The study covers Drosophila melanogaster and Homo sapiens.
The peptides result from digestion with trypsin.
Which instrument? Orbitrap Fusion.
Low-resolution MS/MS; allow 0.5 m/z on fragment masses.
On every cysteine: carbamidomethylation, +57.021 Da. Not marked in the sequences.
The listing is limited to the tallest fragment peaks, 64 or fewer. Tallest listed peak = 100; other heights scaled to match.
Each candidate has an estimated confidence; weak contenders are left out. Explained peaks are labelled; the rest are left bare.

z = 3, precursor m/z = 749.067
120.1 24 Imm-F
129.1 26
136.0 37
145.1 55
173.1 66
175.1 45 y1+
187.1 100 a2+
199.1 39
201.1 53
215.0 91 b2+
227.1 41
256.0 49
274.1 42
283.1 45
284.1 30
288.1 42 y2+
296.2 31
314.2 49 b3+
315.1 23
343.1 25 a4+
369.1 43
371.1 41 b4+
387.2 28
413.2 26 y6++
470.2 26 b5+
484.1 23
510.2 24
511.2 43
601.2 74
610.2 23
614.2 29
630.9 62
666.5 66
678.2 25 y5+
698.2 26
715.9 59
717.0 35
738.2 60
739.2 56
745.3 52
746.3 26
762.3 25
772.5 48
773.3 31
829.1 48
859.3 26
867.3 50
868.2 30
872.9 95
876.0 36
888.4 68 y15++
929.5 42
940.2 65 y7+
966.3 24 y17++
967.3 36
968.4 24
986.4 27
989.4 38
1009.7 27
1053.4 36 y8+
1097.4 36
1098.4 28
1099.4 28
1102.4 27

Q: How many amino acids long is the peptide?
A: 20 amino acid residues.

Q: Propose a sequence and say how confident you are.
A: TLVGVPGQLDVLLDFM[Oxidation]QDLR (confident, 99%)

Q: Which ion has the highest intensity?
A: The annotation at m/z 187.1 is a2+, which stands for the first 2 residues (TL), charge 1+, minus CO.